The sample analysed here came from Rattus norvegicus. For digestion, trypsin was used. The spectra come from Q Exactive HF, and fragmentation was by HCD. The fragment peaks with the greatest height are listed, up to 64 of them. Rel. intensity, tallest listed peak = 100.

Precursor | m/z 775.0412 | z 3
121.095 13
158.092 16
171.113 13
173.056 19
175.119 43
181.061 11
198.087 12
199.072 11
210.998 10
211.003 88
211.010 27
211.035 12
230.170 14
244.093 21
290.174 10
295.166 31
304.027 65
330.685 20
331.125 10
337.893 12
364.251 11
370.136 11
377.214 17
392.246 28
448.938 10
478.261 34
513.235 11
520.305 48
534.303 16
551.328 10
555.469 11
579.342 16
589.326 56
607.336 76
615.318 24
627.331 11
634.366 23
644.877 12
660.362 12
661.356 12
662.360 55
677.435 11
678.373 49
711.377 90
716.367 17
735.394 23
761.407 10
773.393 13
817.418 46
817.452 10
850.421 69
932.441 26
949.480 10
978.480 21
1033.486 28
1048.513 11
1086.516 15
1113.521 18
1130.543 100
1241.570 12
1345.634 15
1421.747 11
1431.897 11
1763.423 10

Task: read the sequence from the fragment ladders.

Precursor m/z 775.0412, charge 3+, neutral mass 2322.102 Da.

Reading the y ions from the C-terminus, with water plus a proton (19.018) as the start:
y1 175.119: +156.101 = R
y3 377.214: +202.095 = possibly A + M, or T + T
y4 478.261: +101.047 = T
y5 615.318: +137.057 = H
y6 716.367: +101.049 = T
y7 817.418: +101.051 = T
y8 932.441: +115.023 = D
y9 1033.486: +101.045 = T
y10 1130.543: +97.057 = P
y12 1345.634: +215.091 = possibly N + T, or Q + S
The whole peptide (MH+) lies 977.48 above the last y ion, matching a gap that this step does not resolve

b-ion ladder, read starting at the N-terminus, from a single proton (1.007):
b1 392.246: +391.239 = S with the terminal +304.21
b2 520.305: +128.059 = Q
b3 607.336: +87.031 = S
b4 678.373: +71.037 = A
b5 735.394: +57.021 = G
b6 850.421: +115.027 = D
b7 978.480: +128.059 = Q

What the steps support is (+304.21)-SQSAGDQ<215.091>PTDTTHT<202.095>R; they leave the rest open.

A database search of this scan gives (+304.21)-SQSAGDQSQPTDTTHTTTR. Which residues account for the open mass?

215.091 Da is SQ, whose residues add up to 215.091.
202.095 Da is TT, whose residues add up to 202.095.
Peptide mass: 2322.101 Da (calculated).

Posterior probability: 0.99
Identified fragments: y10 1130.54, b3 607.34, b6 850.42, b3-H2O 589.33, b4 678.37, b2 520.31, y7 817.42, y1 175.12, y4 478.26, y9 1033.49, b1 392.25, y8 932.44, y5 615.32, b5 735.39, b7 978.48, internal-DQ 244.09, internal-GD 173.06, y10-NH3 1113.52, y6 716.37, y3 377.21, a3 579.34, y1-NH3 158.09, y12 1345.63, b4-H2O 660.36, y11-NH3 1241.57, a1 364.25, internal-DQS 331.13